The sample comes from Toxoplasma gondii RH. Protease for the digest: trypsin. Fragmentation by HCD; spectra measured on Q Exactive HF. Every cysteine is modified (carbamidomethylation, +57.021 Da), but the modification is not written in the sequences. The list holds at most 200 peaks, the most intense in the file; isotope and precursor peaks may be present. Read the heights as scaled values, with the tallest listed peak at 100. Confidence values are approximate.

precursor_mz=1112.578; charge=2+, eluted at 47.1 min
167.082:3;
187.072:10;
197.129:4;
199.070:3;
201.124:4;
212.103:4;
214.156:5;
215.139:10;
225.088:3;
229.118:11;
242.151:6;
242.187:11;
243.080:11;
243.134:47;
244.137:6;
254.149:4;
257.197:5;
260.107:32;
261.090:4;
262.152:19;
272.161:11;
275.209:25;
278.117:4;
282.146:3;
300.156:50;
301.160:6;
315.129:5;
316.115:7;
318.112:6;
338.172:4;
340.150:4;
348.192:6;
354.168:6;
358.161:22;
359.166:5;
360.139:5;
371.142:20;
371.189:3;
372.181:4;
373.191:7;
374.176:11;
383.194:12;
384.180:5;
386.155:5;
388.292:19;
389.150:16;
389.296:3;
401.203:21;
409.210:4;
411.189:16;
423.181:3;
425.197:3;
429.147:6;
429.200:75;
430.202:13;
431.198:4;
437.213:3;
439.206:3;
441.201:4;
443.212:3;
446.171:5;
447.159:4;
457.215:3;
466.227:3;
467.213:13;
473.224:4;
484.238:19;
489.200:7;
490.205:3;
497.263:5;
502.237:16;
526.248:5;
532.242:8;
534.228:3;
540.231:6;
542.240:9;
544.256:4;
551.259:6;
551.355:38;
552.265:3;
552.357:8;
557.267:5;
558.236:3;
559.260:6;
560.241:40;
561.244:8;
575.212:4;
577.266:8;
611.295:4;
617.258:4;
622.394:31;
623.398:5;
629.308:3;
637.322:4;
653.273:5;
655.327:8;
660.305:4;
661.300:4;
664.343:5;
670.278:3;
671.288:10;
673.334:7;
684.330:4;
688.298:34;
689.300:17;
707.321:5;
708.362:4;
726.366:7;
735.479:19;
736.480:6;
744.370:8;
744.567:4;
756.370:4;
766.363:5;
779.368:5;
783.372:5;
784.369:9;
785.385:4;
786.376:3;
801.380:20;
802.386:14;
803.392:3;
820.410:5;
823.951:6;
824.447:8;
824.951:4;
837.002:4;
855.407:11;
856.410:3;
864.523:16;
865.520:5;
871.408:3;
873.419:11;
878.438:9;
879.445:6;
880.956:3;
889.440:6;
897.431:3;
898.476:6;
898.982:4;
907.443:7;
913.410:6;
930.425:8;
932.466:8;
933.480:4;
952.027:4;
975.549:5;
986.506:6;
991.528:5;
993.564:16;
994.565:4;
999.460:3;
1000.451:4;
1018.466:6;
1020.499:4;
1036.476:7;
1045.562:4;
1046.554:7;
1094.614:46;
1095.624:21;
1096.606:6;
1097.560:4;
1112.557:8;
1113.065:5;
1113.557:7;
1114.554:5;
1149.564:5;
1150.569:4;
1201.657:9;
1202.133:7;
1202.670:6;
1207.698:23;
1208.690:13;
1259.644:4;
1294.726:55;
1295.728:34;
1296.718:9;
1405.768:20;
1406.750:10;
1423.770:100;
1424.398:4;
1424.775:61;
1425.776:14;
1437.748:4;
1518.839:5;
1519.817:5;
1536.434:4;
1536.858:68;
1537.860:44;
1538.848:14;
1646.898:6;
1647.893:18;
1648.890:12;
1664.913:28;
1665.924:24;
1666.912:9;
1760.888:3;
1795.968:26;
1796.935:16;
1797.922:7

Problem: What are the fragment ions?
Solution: y2 (275.209) | y3 (388.292) | y4 (551.355) | y5 (622.394) | y6 (735.479) | y7 (864.523) | y8 (993.564) | y9 (1094.614) | y10 (1207.698) | y11 (1294.726) | y12 (1423.770) | y13 (1536.858) | y14 (1664.913) | y15 (1795.968) | y15^2 (898.476) | b2 (187.072) | b3 (300.156) | b4 (429.200) | b5 (560.241) | b6 (688.298) | b7 (801.380) | b8 (930.425) | y2-18 (257.197) | y8-18 (975.549) | y12-18 (1405.768) | y12-17 (1406.750) | y13-18 (1518.839) | y13-17 (1519.817) | y14-18 (1646.898) | y14-17 (1647.893) | y14-18^2 (823.951) | y14-17^2 (824.447) | b3-18 (282.146) | b4-18 (411.189) | b7-18 (783.372) | a3 (272.161) | a4 (401.203) | a5 (532.242) | a6 (660.305) | LT-18 internal (197.129) | SL internal (201.124) | QI-28 internal (214.156) | LT internal (215.139) | DL internal (229.118) | QI internal (242.151) | LK internal (242.187) | EM-18 internal (243.080) | LE internal (243.134) | MQ internal (260.107) | EM internal (261.090) | DLE-18 internal (340.150) | LAY internal (348.192) | DLE internal (358.161) | TEE internal (360.139) | EMQ-18 internal (371.142) | MQI internal (373.191) | LEM internal (374.176) | EMQ internal (389.150) | EELA internal (443.212) | LTEE internal (473.224) | DLEM internal (489.200) | LEMQ internal (502.237) | LE internal 13C (244.137) | b3 13C (301.160) | DLE internal 13C (359.166) | y3 13C (389.296) | b4 13C (430.202) | DLEM internal 13C (490.205) | y4 13C (552.357) | b5 13C (561.244) | y5 13C (623.398) | b6 13C (689.300) | y6 13C (736.480) | b7 13C (802.386) | b7 13C2 (803.392) | y14-17^2 13C (824.951) | y7 13C (865.520) | y15^2 13C (898.982) | y8 13C (994.565) | y9 13C (1095.624) | y11 13C (1295.728) | y12 13C (1424.775) | y12 13C2 (1425.776) | y13 13C (1537.860) | y14-17 13C (1648.890) | y14 13C (1665.924)

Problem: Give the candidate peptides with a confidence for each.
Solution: ADLEMQIESLTEELAYLKK
Certainty: high, 99%